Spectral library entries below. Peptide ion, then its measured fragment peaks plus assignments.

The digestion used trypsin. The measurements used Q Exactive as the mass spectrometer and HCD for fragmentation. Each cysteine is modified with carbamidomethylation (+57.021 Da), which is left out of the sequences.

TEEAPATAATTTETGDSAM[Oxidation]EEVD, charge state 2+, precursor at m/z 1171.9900
111.692 13
130.065 19
134.045 21 y1
136.620 12
150.446 14
156.188 13
201.086 14 int EA
203.103 41 a2
208.059 36
213.086 20 b2-H2O
213.215 15
231.097 100 b2
233.113 29 y2
252.133 35 int PAT-H2O
259.092 28 int EE
270.144 50 int PAT
277.084 46 int M[Oxidation]E
323.171 24
341.180 43 int APAT
342.132 18 b3-H2O
360.141 87 b3
361.138 14
406.126 87 int M[Oxidation]EE
412.218 37 int PATAA
413.166 21 b4-H2O
431.177 57 b4
432.174 18
435.152 14 int SAM[Oxidation]E
477.165 19 int AM[Oxidation]EE
495.252 38
513.265 22 int PATAAT
555.253 14
564.194 26
578.286 16
581.253 15 b6-H2O
599.260 23 b6
611.283 13
642.289 14
663.269 14
664.285 16
682.292 19 b7-H2O
700.310 33 b7
708.244 23
736.238 27
753.336 24 b8-H2O
771.345 56 b8
819.274 17
824.377 18 b9-H2O
837.287 19
842.381 37 b9
936.358 15
943.428 26 b10
1069.390 18 y10
1117.492 18
1127.489 16
Probability correct: 0.99

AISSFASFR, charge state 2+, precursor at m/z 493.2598
110.071 5
112.087 3 imm R-NH3
115.087 2
120.081 28 imm F
129.066 2
129.102 9
130.086 3
136.076 5
143.118 5
147.077 3
147.113 4
157.133 100 a2
158.093 4 y1-NH3
159.113 4
169.133 3
171.113 4
173.128 2 int IS-CO
175.119 27 y1
180.101 6
185.128 26 b2
187.144 12
190.097 3
197.128 3
199.180 2
201.123 4 int IS
207.112 5
215.139 3
216.097 2
254.150 3 b3-H2O
261.126 7
281.035 3
303.100 2
304.107 5
304.137 2
305.160 10 y2-NH3
308.034 3
315.055 3
322.140 3 int SSF
322.187 4 y2
345.107 3
347.150 8
367.062 2
368.069 21
385.072 85
392.193 4 y3-NH3
409.218 8 y3
427.806 3
458.257 3
463.230 2 y4-NH3
475.074 8
476.274 6
480.257 18 y4
514.274 4
599.857 3
611.324 4
627.324 15 y5
631.378 3
696.349 2 y6-H2O
714.356 16 y6
741.523 2
765.366 3
783.380 5 y7-H2O
801.387 87 y7
811.369 3
Probability correct: 0.99

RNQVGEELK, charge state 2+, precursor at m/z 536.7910
110.071 4
112.087 1 imm R-NH3
115.086 1
120.081 1
129.102 17 y1-H2O
130.086 11 y1-NH3
136.075 3
147.113 18 y1
149.045 10
158.091 1
167.055 23
168.055 2
175.119 4
187.071 2
221.083 2
223.063 5
225.042 2
239.094 8
242.186 2 y2-H2O
244.165 1
252.109 1
260.196 10 y2
281.050 9
288.203 1
299.061 100
301.059 2
316.115 1 int GEE
344.976 12
355.070 1
359.027 13
371.228 2 y3-H2O
379.172 2
399.208 2 b3
415.035 26
470.288 2
472.277 1
498.279 5 b4
503.108 2
527.781 1 precursor-H2O++
528.281 3 precursor-NH3++
555.299 3 b5
575.301 1 y5
620.281 1
656.346 2 a6
667.316 2 b6-NH3
684.341 11 b6
768.361 1
785.390 8 a7
796.361 3 b7-NH3
813.383 30 b7
898.474 5 a8
926.466 7 b8
944.479 1
Probability correct: 0.99